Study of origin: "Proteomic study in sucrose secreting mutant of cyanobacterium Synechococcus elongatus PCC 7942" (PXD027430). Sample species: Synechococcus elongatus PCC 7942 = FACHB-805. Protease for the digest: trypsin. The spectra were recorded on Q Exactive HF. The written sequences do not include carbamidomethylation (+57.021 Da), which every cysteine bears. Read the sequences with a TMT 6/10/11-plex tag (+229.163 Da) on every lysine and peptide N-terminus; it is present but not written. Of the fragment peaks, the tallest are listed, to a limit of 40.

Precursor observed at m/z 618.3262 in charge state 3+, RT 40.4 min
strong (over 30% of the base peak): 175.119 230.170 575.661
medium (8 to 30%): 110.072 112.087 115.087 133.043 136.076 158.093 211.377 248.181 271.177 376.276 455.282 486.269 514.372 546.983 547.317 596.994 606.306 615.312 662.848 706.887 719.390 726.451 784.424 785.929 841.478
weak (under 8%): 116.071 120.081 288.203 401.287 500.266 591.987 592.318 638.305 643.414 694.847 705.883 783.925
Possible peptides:
- M(+15.99)AACLRDM(+15.99)EIILR: 90%
PTMs: oxidation on M1 and oxidation on M8
Intensity explained: 38%
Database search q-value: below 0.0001
Assignments: 175.119 is y1 +R; 288.203 is y2 +L; 401.287 is y3 +I; 514.372 is y4 +I; 643.414 is y5 +E; 158.093 is y1-NH3; 271.177 is y2-NH3; 726.451 is y6-CH4SO; 841.478 is y7-CH4SO; 455.282 is b3-CH4SO; 615.312 is b4-CH4SO; 596.994 is precursor-CH4SO+++; 112.087 is immonium R-NH3; 133.043 is immonium C(cam); 230.170 is tag ion